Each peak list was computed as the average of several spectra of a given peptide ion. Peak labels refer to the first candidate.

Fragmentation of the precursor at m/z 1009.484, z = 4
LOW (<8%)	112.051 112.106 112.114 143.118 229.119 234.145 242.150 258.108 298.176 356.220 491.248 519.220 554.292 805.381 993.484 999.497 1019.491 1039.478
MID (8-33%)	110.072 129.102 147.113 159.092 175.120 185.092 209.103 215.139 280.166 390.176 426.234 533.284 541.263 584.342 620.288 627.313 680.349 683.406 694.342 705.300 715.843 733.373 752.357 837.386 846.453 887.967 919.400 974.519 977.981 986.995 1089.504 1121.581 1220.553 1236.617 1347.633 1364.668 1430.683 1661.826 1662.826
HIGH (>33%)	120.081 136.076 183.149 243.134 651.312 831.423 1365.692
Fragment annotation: 110.072 [imm. H]; 120.081 [imm. F]; 136.076 [imm. Y]; 159.092 [imm. W]; 258.108 [GEA internal]; 280.166 [SPL-H2O internal]; 298.176 [SPL internal]; 390.176 [y3]; 519.220 [y4]; 584.342 [b6]; 627.313 [PIMGLD internal]; 683.406 [b7]; 694.342 [b14²⁺]; 705.300 [y5]; 715.843 [y12²⁺]; 919.400 [y7]; 993.484 [b20²⁺]; 1089.504 [y9]; 1220.553 [y10]; 1430.683 [y12]
Potential peptides:
1. GDKLAVVSTAN[Deamidated]QDSPLMGEAISGASGFPIMGLDVWEHAY | probable
Modifications: deamidation on N11; Monoisotopic mass: 4033.9078 Da; Intensity explained: 29%; Backbone bonds with an ion: 11 of 38; Taxon: Escherichia coli; Stretches of unproven order: G1-V6, S8-S14, P15-A20, I21-F27, P28-I29, G31-L32, D33-V34, H37-Y39

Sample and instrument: Source species: Escherichia coli. Fragmentation used: HCD.